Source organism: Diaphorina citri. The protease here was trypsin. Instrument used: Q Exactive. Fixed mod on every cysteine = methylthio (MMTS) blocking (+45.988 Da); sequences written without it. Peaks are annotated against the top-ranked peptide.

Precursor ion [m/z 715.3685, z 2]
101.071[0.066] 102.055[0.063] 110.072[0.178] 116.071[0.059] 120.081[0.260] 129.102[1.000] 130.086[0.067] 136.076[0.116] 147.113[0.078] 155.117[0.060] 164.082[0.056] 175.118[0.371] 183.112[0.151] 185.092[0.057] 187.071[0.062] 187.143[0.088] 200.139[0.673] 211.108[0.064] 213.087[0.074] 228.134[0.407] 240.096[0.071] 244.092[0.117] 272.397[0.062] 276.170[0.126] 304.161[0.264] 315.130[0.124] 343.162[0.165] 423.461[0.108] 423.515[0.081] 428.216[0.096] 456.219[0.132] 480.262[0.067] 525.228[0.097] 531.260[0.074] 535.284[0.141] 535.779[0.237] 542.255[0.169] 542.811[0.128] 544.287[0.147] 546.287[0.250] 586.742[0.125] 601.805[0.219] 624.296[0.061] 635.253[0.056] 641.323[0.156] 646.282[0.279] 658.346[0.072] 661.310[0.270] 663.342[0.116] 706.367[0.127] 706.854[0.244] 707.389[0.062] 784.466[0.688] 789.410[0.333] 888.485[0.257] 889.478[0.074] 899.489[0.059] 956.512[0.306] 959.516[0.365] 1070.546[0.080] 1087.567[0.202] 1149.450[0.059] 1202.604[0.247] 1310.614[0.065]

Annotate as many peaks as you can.
175.118  y1+
304.161  y2+
546.287  y4+
661.310  y5+
789.410  y6+
888.485  y7+
959.516  y8+
480.262  y8++
1087.567  y9+
544.287  y9++
1202.604  y10+
601.805  y10++
658.346  y11++
228.134  b2+
343.162  b3+
542.255  b5+
641.323  b6+
1070.546  y9-NH3+
535.284  y9-H2O++
535.779  y9-NH3++
211.108  b2-NH3+
525.228  b5-NH3+
624.296  b6-NH3+
200.139  a2+
706.367  parent-H2O++
706.854  parent-NH3++
244.092  internal DQ
315.130  internal DQA
428.216  internal LDQA
101.071  imm(Q)
102.055  imm(E)

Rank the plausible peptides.
NLDQAVKDLEER
Est. probability: 0.99
Could also be: nothing close

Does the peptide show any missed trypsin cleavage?
The chain stayed uncut after K7, which makes 1.

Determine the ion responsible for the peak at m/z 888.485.
m/z 888.485: y7+, the last 7 residues (VKDLEER), charge 1+.

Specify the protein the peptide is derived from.
Tropomyosin-1 isoform X1 (LOC103507752, A0A1S4EA30), residues 63 to 74.

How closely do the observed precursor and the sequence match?
Expected m/z 715.3677; deviation +1.1 ppm.